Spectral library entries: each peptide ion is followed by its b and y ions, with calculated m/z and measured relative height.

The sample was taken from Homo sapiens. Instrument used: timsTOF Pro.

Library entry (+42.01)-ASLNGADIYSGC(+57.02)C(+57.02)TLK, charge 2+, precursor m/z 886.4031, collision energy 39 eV
201.087/5058 (b2),260.197/3964 (y2),314.171/5688 (b3),361.245/2413 (y3),428.214/2932 (b4),485.235/4826 (b5),521.275/2988 (y4),556.273/6264 (b6),671.299/8105 (b7),681.306/2815 (y5),
738.327/3161 (y6),784.384/9999 (b8),825.359/6840 (y7),947.447/1379 (b9),988.423/4541 (y8),1034.479/3161 (b10),1091.500/3103 (b11),1101.507/1609 (y9),1216.534/3447 (y10),1287.571/2126 (y11),
1344.592/2585 (y12),1458.635/1666 (y13),1571.719/1666 (y14)

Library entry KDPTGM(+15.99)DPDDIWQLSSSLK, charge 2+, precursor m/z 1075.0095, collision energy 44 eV
244.129/5571 (b2),347.229/4558 (y3),434.261/9491 (y4),442.230/2912 (b4),499.251/3037 (b5),521.293/9999 (y5),634.377/5063 (y6),646.286/6835 (b6),761.313/9491 (b7),762.436/6074 (y7),
948.515/2785 (y8),973.393/2658 (b9),1061.599/6581 (y9),1088.420/7973 (b10),1201.504/3923 (b11)

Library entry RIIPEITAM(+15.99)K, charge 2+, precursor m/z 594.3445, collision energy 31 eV
270.192/3278 (b2),294.148/7201 (y2),365.185/2527 (y3),383.277/9999 (b3),466.233/5912 (y4),579.317/3278 (y5),609.372/5000 (b5),708.360/538 (y6),722.456/2419 (b6),805.412/2365 (y7),
823.504/4570 (b7),894.541/5751 (b8),918.496/591 (y8),1041.576/2312 (b9)

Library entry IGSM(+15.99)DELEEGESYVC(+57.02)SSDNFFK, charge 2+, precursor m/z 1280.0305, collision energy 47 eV
441.250/8695 (y3),555.293/5654 (y4),757.352/9999 (y6),762.334/4204 (b7),891.376/9130 (b8),1004.414/1739 (y8),1020.419/4492 (b9),1103.483/3913 (y9),1206.483/6376 (b11),1293.515/9853 (b12),
1456.578/3044 (b13),1555.647/5942 (b14),1668.685/3188 (y14)

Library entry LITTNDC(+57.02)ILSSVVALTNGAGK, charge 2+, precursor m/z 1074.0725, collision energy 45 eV
204.134/5454 (y2),227.175/5683 (b2),328.223/4697 (b3),332.193/3789 (y4),446.236/9999 (y5),543.314/4167 (b5),547.283/4924 (y6),658.341/3940 (b6),660.367/5756 (y7),731.405/7953 (y8),
818.371/3029 (b7),830.473/3181 (y9),929.541/3105 (y10),931.455/3864 (b8),1016.573/1666 (y11),1044.539/2121 (b9),1103.605/2424 (y12),1131.571/2575 (b10),1216.690/1894 (y13),1317.672/1742 (b12),
1329.774/1590 (y14),1416.740/1817 (b13),1600.861/2802 (b15)

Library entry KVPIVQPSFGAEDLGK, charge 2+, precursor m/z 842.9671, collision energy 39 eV
204.134/8344 (y2),317.218/4379 (y3),432.245/3718 (y4),438.307/6279 (b4),537.376/8266 (b5),561.288/6777 (y5),632.325/909 (y6),665.434/7192 (b6),689.346/1983 (y7),836.415/2314 (y8),
849.519/4133 (b8),923.447/8759 (y9),996.588/992 (b9),1020.500/9999 (y10),1053.609/2976 (b10),1124.646/826 (b11),1148.558/5039 (y11),1247.627/5039 (y12),1368.716/1900 (b13),1457.763/992 (y14),
1481.800/3967 (b14)

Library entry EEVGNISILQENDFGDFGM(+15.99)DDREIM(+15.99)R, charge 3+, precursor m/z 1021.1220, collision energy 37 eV
259.092/4960 (b2),358.161/3894 (b3),360.695/4733 (y5²⁺),415.182/3130 (b4),418.208/5268 (y6²⁺),529.225/3435 (b5),564.281/3816 (y4),577.750/3740 (y9²⁺),642.309/5727 (b6),651.284/8627 (y10²⁺),
720.382/4960 (y5),729.341/916 (b7),737.308/3281 (y12²⁺),810.843/4733 (y13²⁺),835.409/3664 (y6),842.425/8017 (b8),868.356/2367 (y14²⁺),925.378/6108 (y15²⁺),955.509/2824 (b9),989.899/2213 (y16²⁺),
1053.928/9999 (y17²⁺),1083.568/2367 (b10),1110.470/5878 (y18²⁺),1167.012/3816 (y19²⁺),1210.528/7177 (y20²⁺),1267.070/5112 (y21²⁺),1324.092/1908 (y22²⁺),1326.654/3816 (b12),1352.603/2519 (y23²⁺),1402.137/3816 (y24²⁺)

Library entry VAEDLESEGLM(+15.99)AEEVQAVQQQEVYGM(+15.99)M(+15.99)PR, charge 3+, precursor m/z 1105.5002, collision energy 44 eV
272.172/7159 (y2),415.182/9999 (b4),419.207/5227 (y3),528.266/6476 (b5),623.264/8405 (y5),657.309/4089 (b6),699.811/9544 (y11²⁺),744.341/2954 (b7),749.345/6249 (y12²⁺),786.327/6021 (y6),
848.893/8974 (y14²⁺),873.384/5569 (b8),885.396/6476 (y7),930.405/1136 (b9),962.948/4430 (y16²⁺),1014.438/1364 (y8),1027.469/6476 (y17²⁺),1142.497/5000 (y9),1190.525/3523 (b11),1261.562/5113 (b12),
1270.555/2954 (y10),1329.596/7045 (y23²⁺),1390.604/2954 (b13),1398.614/6818 (y11),1450.659/8747 (y25²⁺)

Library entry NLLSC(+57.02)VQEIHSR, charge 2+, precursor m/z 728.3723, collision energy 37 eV
228.134/4443 (b2),262.151/7035 (y2),341.218/9535 (b3),399.210/2778 (y3),428.250/6386 (b4),512.294/8427 (y4),641.337/5463 (y5),687.349/9999 (b6),769.395/6850 (y6),868.464/2778 (y7),
944.451/3239 (b8),1028.494/3332 (y8),1115.526/3796 (y9),1228.610/3796 (y10)

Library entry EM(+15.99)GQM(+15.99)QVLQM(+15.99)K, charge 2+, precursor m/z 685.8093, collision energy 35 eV
277.085/3693 (b2),294.148/2345 (y2),334.107/1267 (b3),422.207/1941 (y3),462.165/1321 (b4),535.291/9999 (y4),609.201/701 (b5),634.359/1832 (y5),737.259/1294 (b6),762.418/2776 (y6),
836.328/1159 (b7),909.453/1428 (y7),949.412/1321 (b8),1037.512/1401 (y8),1094.533/620 (y9),1241.569/727 (y10)

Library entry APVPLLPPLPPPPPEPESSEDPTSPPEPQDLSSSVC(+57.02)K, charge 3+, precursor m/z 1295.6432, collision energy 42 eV
406.212/3393 (y3),493.244/4863 (y4),580.276/4587 (y5),591.386/6606 (b6),667.308/5688 (y6),722.343/9999 (y13²⁺),765.859/5414 (y14²⁺),780.392/6240 (y7),864.909/5961 (y16²⁺),895.419/4587 (y8),
898.576/5961 (b9),922.423/3945 (y17²⁺),995.629/3486 (b10),1073.976/3210 (y20²⁺),1120.530/5229 (y10),1187.024/5595 (y22²⁺),1443.678/3579 (y13),1494.177/2844 (y28²⁺)

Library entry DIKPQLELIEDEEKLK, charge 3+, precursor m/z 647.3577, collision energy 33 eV
229.118/720 (b2),260.197/1095 (y2),291.666/1398 (b5²⁺),348.208/1210 (b6²⁺),357.213/1427 (b3),381.206/1614 (y6²⁺),388.292/3733 (y3),412.729/1512 (b7²⁺),445.727/937 (y7²⁺),454.266/173 (b4),
469.271/2348 (b8²⁺),502.269/1542 (y8²⁺),517.334/3674 (y4),558.811/1326 (y9²⁺),582.325/6078 (b5),590.335/908 (b10²⁺),623.332/835 (y10²⁺),646.377/3559 (y5),647.848/648 (b11²⁺),679.874/749 (y11²⁺),
695.409/5620 (b6),712.369/1326 (b12²⁺),743.904/1398 (y12²⁺),761.404/7045 (y6),792.430/2522 (y13²⁺),824.451/7494 (b7),856.477/2593 (y14²⁺),890.447/9999 (y7),897.480/317 (b15²⁺),937.535/3962 (b8),
1003.531/4379 (y8),1050.619/331 (b9),1116.615/159 (y9),1179.662/475 (b10),1245.657/562 (y10),1358.741/346 (y11)